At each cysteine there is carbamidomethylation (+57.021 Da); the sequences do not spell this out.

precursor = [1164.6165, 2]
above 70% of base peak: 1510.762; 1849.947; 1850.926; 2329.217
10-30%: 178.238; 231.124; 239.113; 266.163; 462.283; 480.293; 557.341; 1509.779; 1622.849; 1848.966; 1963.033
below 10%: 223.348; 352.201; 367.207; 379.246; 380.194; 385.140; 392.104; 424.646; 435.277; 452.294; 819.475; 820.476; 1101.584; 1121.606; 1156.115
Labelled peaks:
557.34	y5
1509.78	y13
1622.85	y14
1848.97	y16
266.16	b2
367.21	b3
480.29	b4
819.48	b7
462.28	b4-H2O
1850.93	b16-H2O
1156.12	precursor-NH3++
239.11	internal-HT
352.20	internal-HTL
Candidate sequences:
* KHTLPELPYEYSALEPVVSR | fairly high, 90%
PTMs: none | Intensity explained: 43% | Bonds covered: 6 of 19 | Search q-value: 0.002 | Measured neutral mass: 2327.218 Da | Peptide ends: one end was not made by the enzyme

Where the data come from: Organisms in this study: Spodoptera frugiperda and Trichoplusia ni. The sample: strain: High Five; material: cells; extract: tryptic peptides, high pH reversed-phase prefractionated; method: MaxQuant Andromeda peak list, HCD FTMS. Proteolytic enzyme: trypsin. Peaks come from MaxQuant's processed lists, in which most multiply charged fragments are given as 1+.